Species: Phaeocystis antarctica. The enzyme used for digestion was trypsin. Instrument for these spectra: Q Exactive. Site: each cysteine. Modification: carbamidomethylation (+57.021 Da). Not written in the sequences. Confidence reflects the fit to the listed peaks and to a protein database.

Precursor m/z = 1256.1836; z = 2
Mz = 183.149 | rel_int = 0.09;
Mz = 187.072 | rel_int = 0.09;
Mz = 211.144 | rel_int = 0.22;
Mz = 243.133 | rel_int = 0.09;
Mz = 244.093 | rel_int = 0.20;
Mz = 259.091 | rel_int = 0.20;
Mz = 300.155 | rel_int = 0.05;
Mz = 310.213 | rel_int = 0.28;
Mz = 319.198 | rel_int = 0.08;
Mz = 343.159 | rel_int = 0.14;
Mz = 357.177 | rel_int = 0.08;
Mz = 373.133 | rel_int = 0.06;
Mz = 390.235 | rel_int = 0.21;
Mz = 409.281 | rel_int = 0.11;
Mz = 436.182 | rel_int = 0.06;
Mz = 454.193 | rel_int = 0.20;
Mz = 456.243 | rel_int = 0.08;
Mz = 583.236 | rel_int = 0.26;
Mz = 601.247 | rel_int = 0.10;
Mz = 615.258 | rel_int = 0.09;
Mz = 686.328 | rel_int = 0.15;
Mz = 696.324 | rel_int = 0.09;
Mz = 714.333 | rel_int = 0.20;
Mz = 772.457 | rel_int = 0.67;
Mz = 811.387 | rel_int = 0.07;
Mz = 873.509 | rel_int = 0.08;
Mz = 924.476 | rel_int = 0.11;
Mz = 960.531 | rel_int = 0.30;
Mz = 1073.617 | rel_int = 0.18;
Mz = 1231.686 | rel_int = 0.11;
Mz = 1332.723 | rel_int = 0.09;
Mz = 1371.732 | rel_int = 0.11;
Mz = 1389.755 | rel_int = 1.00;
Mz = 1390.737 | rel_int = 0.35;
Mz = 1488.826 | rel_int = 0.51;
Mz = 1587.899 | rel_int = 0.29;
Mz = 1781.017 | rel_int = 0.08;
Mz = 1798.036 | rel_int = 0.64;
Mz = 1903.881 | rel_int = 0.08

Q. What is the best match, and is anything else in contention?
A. EEVGGELPIVVGTGTISTPATIAATK, 99%

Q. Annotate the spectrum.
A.
mz,ion
319.198,y3
390.235,y4
772.457,y8
873.509,y9
960.531,y10
1073.617,y11
1231.686,y13
1332.723,y14
1389.755,y15
1488.826,y16
1587.899,y17
1798.036,y19
259.091,b2
601.247,b6
714.333,b7
811.387,b8
924.476,b9
1371.732,y15-H2O
1781.017,y19-NH3
454.193,b5-H2O
583.236,b6-H2O
696.324,b7-H2O
183.149,int LP-CO
187.072,int GE
211.144,int LP
243.133,int EL
244.093,int GGE
300.155,int GEL
310.213,int PIV
343.159,int EVGG
357.177,int GGEL
409.281,int PIVV

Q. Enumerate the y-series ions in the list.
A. y3, y4, y8, y9, y10, y11, y13, y14, y15, y16, y17 and y19.

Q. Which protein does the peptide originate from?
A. 4-hydroxy-tetrahydrodipicolinate synthase (PANT1444_LOCUS12513, A0A7S0ES80), residues 115 to 140.

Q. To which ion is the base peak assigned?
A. Peak at m/z 1389.755, assigned y15: the last 15 residues (GTGTISTPATIAATK), charge 1+.